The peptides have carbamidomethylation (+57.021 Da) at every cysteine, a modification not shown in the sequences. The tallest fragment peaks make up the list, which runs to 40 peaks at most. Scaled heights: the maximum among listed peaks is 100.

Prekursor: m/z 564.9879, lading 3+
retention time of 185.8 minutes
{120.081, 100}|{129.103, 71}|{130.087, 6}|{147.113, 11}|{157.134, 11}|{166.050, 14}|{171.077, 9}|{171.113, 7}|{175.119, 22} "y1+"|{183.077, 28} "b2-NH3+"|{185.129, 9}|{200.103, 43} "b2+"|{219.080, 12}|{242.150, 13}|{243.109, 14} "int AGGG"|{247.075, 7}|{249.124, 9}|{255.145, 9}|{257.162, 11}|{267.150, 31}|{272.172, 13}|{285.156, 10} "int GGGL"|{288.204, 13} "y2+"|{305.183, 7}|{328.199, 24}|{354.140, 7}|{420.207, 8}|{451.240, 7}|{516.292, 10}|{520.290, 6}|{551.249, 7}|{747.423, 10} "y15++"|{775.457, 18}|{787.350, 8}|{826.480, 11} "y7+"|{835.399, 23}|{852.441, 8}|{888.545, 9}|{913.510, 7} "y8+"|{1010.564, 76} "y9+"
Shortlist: {"AQAGGGLKPSPAQLELR": "90%"}
Modifications: none
Formula: C73H125N23O23
Precursor mass error: +5.9 ppm

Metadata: Organism of origin: Felis catus. Sample details: material: brain tissue; health: healthy. Digestion: trypsin. Recorded with HCD fragmentation (instrument: Q Exactive HF).